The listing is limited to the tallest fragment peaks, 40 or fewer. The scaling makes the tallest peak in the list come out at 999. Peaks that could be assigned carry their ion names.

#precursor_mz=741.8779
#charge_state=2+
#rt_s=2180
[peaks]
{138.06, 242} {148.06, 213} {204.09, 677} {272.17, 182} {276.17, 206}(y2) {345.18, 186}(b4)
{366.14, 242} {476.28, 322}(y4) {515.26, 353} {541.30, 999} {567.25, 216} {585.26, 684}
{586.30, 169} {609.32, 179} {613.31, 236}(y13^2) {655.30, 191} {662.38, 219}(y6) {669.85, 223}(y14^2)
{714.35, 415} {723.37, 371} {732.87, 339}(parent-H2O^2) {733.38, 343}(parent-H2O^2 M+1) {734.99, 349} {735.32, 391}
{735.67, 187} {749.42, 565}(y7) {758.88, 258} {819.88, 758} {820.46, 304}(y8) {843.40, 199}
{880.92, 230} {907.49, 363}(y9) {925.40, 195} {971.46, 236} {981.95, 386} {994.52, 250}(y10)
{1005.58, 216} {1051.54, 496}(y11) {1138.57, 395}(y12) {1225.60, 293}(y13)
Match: GSISSGSSASSVTVTR (very high)
Calculated monoisotopic mass: 1481.7322 Da | Error: +6.1 ppm | Bonds covered: 11 of 15 | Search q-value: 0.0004 | Measured neutral mass: 1481.741 Da | Specificity: one end was not made by the enzyme | Stretches of unproven order: G1-S2, S11-V12, T13-V14, T15-R16

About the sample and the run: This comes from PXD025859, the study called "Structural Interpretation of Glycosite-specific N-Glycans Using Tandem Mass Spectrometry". Experimental condition: organism: Mus musculus; material: brain; treatment: sialidase. Protease used: trypsin. Which instrument and fragmentation? Orbitrap Fusion Lumos and HCD.